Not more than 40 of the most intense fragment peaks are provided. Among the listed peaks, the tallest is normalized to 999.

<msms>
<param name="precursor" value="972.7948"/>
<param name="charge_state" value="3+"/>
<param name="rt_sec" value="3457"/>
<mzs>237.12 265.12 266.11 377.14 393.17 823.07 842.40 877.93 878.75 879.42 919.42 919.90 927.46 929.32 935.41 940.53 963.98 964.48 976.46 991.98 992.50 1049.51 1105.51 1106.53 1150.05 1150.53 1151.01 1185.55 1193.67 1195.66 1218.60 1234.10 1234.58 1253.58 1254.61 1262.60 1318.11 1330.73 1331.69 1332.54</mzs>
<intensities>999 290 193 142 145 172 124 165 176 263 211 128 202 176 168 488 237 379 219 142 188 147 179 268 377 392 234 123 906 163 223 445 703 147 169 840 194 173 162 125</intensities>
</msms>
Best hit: TYQGPASNDEVC[Carbamidomethyl]TYHPGVPIFHEGLK [99%]
Formula: C130H190N34O41S; Share of listed intensity explained: 54%; Cleavages seen: 13 of 25; Precursor neutral mass: 2915.363 Da
Fragment ions:
* 237.12 = a(2)
* 1193.67 = y(11)
* 1262.60 = y(23)^2+
* 940.53 = y(8)
* 1234.10 = y(22)^2+
* 1150.05 = y(20)^2+
* 265.12 = b(2)
* 1106.53 = y(19)^2+
* 927.46 = y(16)^2+
* 1318.11 = y(24)-NH3^2+
* 1330.73 = y(12)
* 877.93 = y(15)^2+
* 1049.51 = y(18)^2+
* 1253.58 = y(23)-H2O^2+
* 393.17 = b(3)
* 991.98 = y(17)^2+
* 1185.55 = y(21)^2+

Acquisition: The sample under study is from Nasonia vitripennis. Enzyme used for proteolysis: trypsin. Spectra were acquired on Q Exactive HF.